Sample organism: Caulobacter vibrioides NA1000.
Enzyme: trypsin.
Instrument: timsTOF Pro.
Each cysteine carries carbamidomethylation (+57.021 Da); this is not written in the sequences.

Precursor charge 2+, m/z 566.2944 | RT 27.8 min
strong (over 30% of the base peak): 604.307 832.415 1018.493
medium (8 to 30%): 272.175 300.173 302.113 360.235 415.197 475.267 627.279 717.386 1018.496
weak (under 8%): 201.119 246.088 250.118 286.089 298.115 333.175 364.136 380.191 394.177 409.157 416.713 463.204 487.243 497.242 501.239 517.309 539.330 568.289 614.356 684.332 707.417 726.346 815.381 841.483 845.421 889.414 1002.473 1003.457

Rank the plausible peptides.
1. LWDIEDGKR: 99%

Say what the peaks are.
| m/z | ion |
|---|---|
| 272.175 | a(2) |
| 300.173 | b(2) |
| 302.113 | int WD |
| 360.235 | y(3) |
| 415.197 | b(3) |
| 416.713 | y(7)^2 |
| 475.267 | y(4) |
| 501.239 | y(8)-17^2 |
| 604.307 | y(5) |
| 717.386 | y(6) |
| 815.381 | y(7)-17 |
| 832.415 | y(7) |
| 1018.496 | y(8) |

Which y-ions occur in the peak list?
y3, y4, y5, y6, y7 and y8.